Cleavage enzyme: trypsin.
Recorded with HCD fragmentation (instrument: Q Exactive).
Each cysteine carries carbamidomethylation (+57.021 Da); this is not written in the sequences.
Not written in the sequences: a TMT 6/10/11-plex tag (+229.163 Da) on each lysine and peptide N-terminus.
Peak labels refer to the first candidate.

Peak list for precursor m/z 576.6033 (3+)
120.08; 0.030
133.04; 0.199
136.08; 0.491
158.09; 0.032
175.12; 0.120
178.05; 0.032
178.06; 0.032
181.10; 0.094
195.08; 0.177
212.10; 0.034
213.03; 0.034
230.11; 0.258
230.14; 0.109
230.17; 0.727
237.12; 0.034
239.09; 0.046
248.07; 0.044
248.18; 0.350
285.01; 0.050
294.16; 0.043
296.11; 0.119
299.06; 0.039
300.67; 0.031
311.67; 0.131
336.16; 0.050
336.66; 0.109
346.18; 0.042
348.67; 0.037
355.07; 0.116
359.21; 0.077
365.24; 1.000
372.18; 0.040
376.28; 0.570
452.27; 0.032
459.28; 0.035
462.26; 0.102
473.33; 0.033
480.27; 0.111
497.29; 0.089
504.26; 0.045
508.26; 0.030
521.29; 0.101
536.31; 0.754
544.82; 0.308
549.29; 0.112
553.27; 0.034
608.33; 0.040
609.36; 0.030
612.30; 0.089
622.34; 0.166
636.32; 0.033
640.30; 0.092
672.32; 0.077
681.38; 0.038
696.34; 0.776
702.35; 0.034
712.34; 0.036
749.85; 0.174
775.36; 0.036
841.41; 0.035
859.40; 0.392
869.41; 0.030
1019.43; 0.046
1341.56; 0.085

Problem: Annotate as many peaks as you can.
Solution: y1 +K at 376.28, y2 +C at 536.31, y3 +C at 696.34, y3++ at 348.67, y4 +Y at 859.40, y5 +C at 1019.43, b2 +TQ at 459.28, b3 +Y at 622.34, b5 +SC at 869.41, a5 at 841.41, immonium C(cam) at 133.04, immonium Y at 136.08, whole tag at 230.17

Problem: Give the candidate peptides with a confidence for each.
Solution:
* TQYSCYCCK (confident)

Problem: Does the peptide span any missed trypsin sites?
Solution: No.

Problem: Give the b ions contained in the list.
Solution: b2, b3 and b5.

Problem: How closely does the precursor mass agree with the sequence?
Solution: Theoretical m/z = 576.6034, thus error = -0.1 ppm.